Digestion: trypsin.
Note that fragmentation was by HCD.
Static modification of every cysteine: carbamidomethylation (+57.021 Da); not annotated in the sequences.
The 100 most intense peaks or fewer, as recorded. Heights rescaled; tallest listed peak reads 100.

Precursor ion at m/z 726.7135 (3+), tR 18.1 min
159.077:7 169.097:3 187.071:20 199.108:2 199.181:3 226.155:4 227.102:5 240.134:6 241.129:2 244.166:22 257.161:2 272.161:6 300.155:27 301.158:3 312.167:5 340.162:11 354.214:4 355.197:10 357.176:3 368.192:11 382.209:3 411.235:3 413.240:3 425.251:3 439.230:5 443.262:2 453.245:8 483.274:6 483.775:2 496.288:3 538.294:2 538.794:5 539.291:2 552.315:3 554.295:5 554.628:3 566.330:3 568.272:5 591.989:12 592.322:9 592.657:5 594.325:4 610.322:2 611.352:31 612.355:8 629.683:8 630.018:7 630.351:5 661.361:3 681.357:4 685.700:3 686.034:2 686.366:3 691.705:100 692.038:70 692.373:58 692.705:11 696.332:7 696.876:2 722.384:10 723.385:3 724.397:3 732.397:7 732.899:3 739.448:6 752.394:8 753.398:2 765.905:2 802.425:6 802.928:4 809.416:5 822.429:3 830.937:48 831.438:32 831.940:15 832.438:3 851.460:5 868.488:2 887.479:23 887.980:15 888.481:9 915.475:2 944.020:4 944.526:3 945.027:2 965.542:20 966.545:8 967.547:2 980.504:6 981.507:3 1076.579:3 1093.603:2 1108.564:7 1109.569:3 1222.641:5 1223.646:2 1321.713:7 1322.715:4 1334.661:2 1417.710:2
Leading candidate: none found
Neutral mass: 2177.119 Da